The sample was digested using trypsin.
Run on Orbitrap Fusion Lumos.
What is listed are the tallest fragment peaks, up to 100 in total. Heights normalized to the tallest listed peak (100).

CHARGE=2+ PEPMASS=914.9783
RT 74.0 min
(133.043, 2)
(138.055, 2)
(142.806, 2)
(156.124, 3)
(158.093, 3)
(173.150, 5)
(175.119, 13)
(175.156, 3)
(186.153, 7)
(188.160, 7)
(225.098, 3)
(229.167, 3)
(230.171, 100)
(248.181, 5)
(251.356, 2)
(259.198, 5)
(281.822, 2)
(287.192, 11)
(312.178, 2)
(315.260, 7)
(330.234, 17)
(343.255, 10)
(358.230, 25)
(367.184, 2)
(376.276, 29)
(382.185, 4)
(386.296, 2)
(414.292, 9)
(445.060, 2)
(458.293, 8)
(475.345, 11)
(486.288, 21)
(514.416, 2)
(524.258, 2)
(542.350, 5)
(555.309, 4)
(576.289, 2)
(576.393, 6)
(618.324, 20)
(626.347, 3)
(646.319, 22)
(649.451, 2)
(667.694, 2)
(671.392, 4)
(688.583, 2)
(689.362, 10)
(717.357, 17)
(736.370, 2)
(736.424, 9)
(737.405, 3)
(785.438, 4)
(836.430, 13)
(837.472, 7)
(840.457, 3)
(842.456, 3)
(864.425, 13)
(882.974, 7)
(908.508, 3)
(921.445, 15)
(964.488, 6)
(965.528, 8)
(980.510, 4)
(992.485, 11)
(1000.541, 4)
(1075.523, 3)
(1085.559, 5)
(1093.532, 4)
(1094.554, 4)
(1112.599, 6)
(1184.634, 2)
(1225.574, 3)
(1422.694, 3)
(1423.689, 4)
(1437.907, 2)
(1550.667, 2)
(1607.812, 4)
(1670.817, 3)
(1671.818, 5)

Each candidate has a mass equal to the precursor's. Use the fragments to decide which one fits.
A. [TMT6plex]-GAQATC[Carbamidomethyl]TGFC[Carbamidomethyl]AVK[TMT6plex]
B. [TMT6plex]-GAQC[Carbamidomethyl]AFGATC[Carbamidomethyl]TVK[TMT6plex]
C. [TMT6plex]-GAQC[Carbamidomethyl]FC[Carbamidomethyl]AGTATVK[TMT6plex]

B.

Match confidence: confident
Peaks accounted for:
- immonium C(cam), 133.043
- whole tag, 230.171
- a1, 259.198
- b1, 287.192
- a2, 330.234
- b2, 358.230
- y1, 376.276
- a3, 458.293
- y2, 475.345
- b3, 486.288
- y3, 576.393
- a4, 618.324
- b4, 646.319
- a5, 689.362
- b5, 717.357
- y11++, 736.370
- y4, 736.424
- a6, 836.430
- y5, 837.472
- b6, 864.425
- y6, 908.508
- b7, 921.445
- a8, 964.488
- y7, 965.528
- b8, 992.485
- b9-H2O, 1075.523
- b9, 1093.532
- y8, 1112.599